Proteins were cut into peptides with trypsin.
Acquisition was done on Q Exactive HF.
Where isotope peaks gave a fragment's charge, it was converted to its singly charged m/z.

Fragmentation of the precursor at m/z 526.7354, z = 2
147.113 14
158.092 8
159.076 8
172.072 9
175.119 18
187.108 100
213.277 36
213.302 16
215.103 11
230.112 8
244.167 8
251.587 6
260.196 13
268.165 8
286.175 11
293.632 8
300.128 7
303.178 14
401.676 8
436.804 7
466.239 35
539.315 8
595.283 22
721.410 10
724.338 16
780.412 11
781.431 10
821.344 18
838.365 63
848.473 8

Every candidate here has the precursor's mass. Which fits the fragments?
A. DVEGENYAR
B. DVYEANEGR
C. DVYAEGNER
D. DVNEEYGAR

Candidate D. b and y ion matches: 3 for A, 4 for B, 3 for C and 6 for D.

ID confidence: almost certain, 99%
Labelled peaks: 175.119 y1, 303.178 y3, 466.239 y4, 595.283 y5, 838.365 y7, 215.103 b2, 158.092 y1-NH3, 821.344 y7-NH3, 187.108 a2